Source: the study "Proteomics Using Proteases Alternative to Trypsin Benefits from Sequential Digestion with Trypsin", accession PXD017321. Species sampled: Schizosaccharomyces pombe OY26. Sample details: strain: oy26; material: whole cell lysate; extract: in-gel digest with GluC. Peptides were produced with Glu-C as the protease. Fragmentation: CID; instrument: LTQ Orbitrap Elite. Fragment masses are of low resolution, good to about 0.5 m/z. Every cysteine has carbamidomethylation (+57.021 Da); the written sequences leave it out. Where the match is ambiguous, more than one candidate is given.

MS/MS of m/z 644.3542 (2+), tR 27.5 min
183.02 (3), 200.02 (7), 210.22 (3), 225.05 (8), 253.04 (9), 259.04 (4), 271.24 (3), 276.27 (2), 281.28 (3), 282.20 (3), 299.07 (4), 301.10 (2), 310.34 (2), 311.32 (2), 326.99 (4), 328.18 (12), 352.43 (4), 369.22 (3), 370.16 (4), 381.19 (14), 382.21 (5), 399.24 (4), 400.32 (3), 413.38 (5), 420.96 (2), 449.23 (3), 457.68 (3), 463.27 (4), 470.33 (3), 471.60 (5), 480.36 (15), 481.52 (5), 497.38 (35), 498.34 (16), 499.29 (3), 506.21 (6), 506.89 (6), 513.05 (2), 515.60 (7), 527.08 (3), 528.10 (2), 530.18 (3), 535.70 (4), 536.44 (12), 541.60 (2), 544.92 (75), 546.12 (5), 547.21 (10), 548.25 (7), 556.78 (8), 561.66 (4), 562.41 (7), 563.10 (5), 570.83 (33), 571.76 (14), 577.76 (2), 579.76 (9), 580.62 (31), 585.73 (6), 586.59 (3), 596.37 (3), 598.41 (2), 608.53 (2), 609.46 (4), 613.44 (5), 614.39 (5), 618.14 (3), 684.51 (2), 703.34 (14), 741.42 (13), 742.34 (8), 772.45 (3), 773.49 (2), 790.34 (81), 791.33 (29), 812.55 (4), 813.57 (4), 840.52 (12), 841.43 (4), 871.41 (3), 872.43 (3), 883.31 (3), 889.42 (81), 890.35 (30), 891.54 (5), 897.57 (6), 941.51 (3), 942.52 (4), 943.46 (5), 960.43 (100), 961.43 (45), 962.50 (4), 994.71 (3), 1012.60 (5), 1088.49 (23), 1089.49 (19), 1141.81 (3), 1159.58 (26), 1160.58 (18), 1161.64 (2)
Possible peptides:
- KAKAVSRVGNEE: firm
Elemental formula: C53H94N18O19; Monoisotopic mass: 1286.6943 Da; Precursor mass error: -0.3 ppm; Protein: Uncharacterized hydrolase C25B8.12c (SPAC25B8.12c, Q9UTA6)
Fragment matches: [(547.21, "y5"), (703.34, "y6"), (790.34, "y7"), (889.42, "y8"), (960.43, "y9"), (1088.49, "y10"), (544.92, "y10++"), (1159.58, "y11"), (580.62, "y11++"), (200.02, "b2"), (328.18, "b3"), (399.24, "b4"), (498.34, "b5"), (741.42, "b7"), (840.52, "b8"), (897.57, "b9"), (570.83, "b11++"), (259.04, "y2-H2O"), (530.18, "y5-NH3"), (871.41, "y8-H2O"), (872.43, "y8-NH3"), (942.52, "y9-H2O"), (943.46, "y9-NH3"), (183.02, "b2-NH3"), (381.19, "b4-H2O"), (480.36, "b5-H2O"), (470.33, "a5"), (812.55, "a8"), (481.52, "b5-H2O 13C"), (499.29, "b5 13C"), (742.34, "b7 13C"), (791.33, "y7 13C"), (841.43, "b8 13C"), (890.35, "y8 13C"), (961.43, "y9 13C"), (1089.49, "y10 13C"), (1160.58, "y11 13C")]